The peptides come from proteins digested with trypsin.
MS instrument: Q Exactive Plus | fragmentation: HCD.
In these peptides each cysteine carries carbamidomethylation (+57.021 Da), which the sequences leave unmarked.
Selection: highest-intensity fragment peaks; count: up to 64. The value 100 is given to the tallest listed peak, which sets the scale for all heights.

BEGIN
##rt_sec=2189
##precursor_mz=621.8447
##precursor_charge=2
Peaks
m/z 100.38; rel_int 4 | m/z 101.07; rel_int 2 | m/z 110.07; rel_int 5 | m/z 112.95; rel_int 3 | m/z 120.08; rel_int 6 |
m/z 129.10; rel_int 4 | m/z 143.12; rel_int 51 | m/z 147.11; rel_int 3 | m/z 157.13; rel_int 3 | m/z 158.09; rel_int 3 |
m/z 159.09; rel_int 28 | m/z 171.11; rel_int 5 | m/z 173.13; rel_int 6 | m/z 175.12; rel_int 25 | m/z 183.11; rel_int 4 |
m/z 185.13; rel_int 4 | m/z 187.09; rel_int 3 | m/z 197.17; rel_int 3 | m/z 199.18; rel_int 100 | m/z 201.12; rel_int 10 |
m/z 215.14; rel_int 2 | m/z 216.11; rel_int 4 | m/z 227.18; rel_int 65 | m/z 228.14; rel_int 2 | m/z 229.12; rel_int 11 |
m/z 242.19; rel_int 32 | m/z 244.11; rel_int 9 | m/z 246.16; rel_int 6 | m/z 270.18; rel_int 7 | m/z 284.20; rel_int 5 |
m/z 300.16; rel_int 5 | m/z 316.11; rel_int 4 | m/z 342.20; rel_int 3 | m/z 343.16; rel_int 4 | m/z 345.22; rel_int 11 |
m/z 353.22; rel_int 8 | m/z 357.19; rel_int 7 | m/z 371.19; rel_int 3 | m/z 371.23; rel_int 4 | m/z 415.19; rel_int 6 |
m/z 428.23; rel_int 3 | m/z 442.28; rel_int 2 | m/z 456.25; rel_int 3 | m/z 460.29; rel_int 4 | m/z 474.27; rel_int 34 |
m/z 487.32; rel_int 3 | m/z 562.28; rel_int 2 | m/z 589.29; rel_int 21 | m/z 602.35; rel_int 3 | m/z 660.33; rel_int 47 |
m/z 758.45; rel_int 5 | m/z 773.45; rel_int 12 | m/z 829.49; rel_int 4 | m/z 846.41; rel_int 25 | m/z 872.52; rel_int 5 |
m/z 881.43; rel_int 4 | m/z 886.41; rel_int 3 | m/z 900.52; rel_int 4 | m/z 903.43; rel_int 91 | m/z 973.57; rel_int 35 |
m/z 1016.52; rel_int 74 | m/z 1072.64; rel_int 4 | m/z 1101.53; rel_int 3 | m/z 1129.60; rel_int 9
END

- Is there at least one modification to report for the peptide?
  Modifications to report: none.

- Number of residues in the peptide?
  Peptide length = 11 residues.

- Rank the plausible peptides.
  ILLGWADEVAR
Reliability: very strong, 99%

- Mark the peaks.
  143.12 is int LG-CO, 158.09 is y1-NH3, 159.09 is immonium W, 171.11 is int LG, 175.12 is y1, 199.18 is a2, 216.11 is int GW-CO, 227.18 is b2, 244.11 is int GW, 246.16 is y2, 284.20 is int LLG, 300.16 is int EVA, 316.11 is int ADE, 345.22 is y3, 357.19 is int LGW, 428.23 is int LGWA, 456.25 is y4-H2O, 474.27 is y4, 589.29 is y5, 660.33 is y6, 846.41 is y7, 886.41 is y8-NH3, 903.43 is y8, 1016.52 is y9, 1129.60 is y10